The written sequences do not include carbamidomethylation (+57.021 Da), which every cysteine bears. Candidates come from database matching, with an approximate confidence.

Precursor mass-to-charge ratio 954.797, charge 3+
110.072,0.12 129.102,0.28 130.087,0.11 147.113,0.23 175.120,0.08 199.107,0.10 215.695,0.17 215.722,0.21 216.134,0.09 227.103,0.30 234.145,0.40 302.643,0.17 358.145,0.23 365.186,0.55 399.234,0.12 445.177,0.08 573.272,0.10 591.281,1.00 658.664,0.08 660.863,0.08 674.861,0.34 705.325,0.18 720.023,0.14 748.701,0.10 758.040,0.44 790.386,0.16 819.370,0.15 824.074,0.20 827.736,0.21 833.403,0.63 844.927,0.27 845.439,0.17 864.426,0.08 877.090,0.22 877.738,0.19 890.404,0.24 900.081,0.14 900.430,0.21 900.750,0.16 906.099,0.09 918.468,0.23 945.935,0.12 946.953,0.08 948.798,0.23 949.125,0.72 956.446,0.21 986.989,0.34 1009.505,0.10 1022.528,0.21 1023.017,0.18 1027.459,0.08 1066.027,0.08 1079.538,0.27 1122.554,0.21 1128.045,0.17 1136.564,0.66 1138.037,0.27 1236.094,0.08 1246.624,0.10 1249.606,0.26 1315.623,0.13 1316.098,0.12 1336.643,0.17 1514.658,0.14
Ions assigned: 147.113 (y1); 234.145 (y2); 365.186 (y3); 591.281 (y5); 705.325 (y6); 819.370 (y7); 890.404 (y8); 1027.459 (y9); 1514.658 (y14); 399.234 (b3); 864.426 (b7); 674.861 (b11++); 844.927 (b15++); 918.468 (b16++); 986.989 (b17++); 1022.528 (b18++); 1079.538 (b19++); 1136.564 (b20++); 1249.606 (b22++); 129.102 (y1-H2O); 130.087 (y1-NH3); 216.134 (y2-H2O); 573.272 (y5-H2O); 1128.045 (b20-NH3++); 948.798 (p-H2O+++); 949.125 (p-NH3+++); 199.107 (int(PE-CO)); 227.103 (int(PE)); 358.145 (int(PEM)); 445.177 (int(PEMS)); 110.072 (imm. H)
Proposed peptides:
* RLENFGFIQSRPGGEFHANNPEMSK | 0.99
Modified residues: none
Molecular formula: C125H188N38O38S
Calculated mass: 2861.3667 Da
Cleavages seen: 12 of 24
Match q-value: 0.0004
Protein's organism: Brachypodium distachyon
Observed mass: 2861.369 Da

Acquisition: Sample: Brachypodium distachyon. Sample conditions: material: leaf; health: healthy; extract: co-immunoprecipitation eluate, in-gel trypsin digest. Proteolysis: trypsin. Mass spectrometer: Q Exactive HF. Fragmentation method: HCD.